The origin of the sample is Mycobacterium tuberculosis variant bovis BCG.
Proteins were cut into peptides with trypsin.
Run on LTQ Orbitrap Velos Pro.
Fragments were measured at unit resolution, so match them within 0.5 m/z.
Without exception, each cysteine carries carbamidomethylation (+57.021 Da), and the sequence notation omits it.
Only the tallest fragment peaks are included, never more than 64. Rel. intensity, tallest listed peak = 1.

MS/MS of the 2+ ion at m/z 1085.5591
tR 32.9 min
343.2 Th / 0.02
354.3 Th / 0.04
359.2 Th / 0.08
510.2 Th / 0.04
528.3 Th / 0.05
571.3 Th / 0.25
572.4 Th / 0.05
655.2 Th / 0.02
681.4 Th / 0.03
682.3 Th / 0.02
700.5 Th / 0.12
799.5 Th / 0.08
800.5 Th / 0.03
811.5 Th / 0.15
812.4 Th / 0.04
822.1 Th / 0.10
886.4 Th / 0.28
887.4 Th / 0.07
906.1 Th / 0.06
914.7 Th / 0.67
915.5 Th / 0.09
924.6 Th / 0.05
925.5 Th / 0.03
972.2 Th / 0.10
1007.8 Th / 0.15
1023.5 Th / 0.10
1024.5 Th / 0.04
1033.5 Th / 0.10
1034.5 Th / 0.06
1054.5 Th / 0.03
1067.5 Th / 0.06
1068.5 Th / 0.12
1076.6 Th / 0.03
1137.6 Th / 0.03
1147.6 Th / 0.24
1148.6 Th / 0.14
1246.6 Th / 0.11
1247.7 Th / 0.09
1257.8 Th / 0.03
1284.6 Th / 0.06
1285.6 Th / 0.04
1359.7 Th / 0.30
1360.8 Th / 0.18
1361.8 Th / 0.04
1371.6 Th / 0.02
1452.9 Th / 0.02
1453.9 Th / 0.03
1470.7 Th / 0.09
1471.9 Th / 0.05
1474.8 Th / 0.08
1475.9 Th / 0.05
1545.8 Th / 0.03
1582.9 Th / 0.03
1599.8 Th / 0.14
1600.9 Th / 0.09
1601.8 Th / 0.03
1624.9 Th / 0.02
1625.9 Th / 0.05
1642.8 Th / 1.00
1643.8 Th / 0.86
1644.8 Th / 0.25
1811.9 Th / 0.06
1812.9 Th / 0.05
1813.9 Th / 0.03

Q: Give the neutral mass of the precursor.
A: 2169.104 Da, from (m/z − 1.00728) × 2.

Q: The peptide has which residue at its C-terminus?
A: Arginine (R)

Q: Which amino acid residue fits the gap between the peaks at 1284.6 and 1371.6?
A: Peak-to-peak difference 87.0; matches serine (S), residue mass 87.0.

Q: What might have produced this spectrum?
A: GVADGKPADLVNFSVEPDIAR, probability 99%

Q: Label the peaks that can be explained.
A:
  343.2 b4
  359.2 y3
  510.2 b6-H2O
  528.3 b6
  571.3 y5
  572.4 y5 iso1
  700.5 y6
  799.5 y7
  800.5 y7 iso1
  811.5 b9
  812.4 b9 iso1
  822.1 y15²⁺
  886.4 y8
  887.4 y8 iso1
  914.7 y17²⁺
  924.6 b10
  925.5 b10 iso1
  972.2 y18²⁺
  1007.8 y19²⁺
  1023.5 b11
  1024.5 b11 iso1
  1033.5 y9
  1034.5 y9 iso1
  1076.6 precursor-H2O²⁺
  1137.6 b12
  1147.6 y10
  1148.6 y10 iso1
  1246.6 y11
  1247.7 y11 iso1
  1284.6 b13
  1285.6 b13 iso1
  1359.7 y12
  1360.8 y12 iso1
  1371.6 b14
  1452.9 b15-H2O
  1470.7 b15
  1471.9 b15 iso1
  1474.8 y13
  1475.9 y13 iso1
  1545.8 y14
  1582.9 b16-NH3
  1599.8 b16
  1600.9 b16 iso1
  1624.9 y15-H2O
  1625.9 y15-NH3
  1642.8 y15
  1643.8 y15 iso1
  1811.9 b18
  1812.9 b18 iso1

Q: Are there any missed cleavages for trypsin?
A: None were missed.

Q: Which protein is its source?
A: Sulfate ABC transporter substrate-binding lipoprotein SubI (subI, A0A2I7W9F4), residues 101 to 121.

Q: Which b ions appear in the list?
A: b4, b6, b9, b10, b11, b12, b13, b14, b15, b16 and b18.

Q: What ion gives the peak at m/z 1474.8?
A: m/z 1474.8 is identified as y13, representing the last 13 residues (DLVNFSVEPDIAR), charge 1+.